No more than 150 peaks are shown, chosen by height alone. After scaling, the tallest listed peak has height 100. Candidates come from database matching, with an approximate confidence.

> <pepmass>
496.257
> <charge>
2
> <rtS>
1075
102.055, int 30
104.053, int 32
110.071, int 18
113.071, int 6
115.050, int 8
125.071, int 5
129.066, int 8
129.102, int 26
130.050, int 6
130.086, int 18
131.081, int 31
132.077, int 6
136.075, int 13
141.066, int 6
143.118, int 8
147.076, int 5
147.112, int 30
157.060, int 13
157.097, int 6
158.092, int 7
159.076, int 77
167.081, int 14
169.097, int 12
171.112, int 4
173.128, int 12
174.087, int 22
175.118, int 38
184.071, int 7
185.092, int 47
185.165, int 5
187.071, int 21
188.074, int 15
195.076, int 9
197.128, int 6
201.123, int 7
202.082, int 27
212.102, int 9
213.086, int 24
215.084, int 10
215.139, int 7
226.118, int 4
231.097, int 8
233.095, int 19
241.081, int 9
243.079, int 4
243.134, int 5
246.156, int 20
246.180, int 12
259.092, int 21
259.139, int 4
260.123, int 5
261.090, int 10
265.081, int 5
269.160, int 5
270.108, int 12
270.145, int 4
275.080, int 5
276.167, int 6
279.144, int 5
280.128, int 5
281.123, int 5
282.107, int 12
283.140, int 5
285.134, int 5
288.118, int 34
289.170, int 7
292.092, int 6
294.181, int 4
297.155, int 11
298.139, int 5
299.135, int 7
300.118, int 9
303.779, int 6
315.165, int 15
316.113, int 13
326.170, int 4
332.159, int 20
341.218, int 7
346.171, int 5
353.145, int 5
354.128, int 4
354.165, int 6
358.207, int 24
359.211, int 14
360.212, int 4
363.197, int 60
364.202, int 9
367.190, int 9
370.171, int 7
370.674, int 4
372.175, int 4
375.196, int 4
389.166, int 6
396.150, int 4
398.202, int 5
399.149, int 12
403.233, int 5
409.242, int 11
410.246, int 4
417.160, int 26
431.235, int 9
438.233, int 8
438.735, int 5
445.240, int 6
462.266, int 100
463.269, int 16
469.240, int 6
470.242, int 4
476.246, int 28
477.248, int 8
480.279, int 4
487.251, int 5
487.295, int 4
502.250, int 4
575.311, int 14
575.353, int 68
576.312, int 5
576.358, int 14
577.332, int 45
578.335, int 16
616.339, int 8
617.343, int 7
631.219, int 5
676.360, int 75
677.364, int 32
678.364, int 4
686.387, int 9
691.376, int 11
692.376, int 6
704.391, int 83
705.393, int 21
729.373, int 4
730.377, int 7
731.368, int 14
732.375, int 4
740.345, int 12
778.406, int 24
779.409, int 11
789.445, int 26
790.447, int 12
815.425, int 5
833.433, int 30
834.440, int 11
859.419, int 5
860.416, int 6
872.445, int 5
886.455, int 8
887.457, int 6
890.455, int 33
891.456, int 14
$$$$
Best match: TGEEIVSTR
Certainty: 99%
PTMs: none
Formula: C40H70N12O17
Calculated mass: 990.4982 Da
Cleavages seen: 8 of 8
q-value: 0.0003
Protein match: Neurogenic locus notch homolog protein 1-like isoform X1 (LOC116305499, A0A6P8IW82)
Measured neutral mass: 990.499 Da
Order taken from the database: none
Peak labels: y1 (175.118); y2 (276.167); y3 (363.197); y4 (462.266); y5 (575.353); y6 (704.391); y7 (833.433); y8 (890.455); b2 (159.076); b3 (288.118); b4 (417.160); y1-NH3 (158.092); y2-NH3 (259.139); y3-NH3 (346.171); y4-NH3 (445.240); y6-H2O (686.387); y7-H2O (815.425); y8-H2O (872.445); b2-H2O (141.066); b3-H2O (270.108); b4-H2O (399.149); a2 (131.081); a3 (260.123); a4 (389.166); prec-H2O++ (487.251); GEE internal (316.113); EEI-H2O internal (354.165); EEI internal (372.175); imm(E) (102.055); y3 13C (364.202); y4 13C (463.269); y5 13C (576.358); y6 13C (705.393); y7 13C (834.440); y8 13C (891.456)

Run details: The material is from Actinia fragacea. Experimental condition: extract: SDT buffer protein extract, trypsin digest. The digest was prepared with trypsin. The instrument was Q Exactive HF, and the fragmentation method was HCD.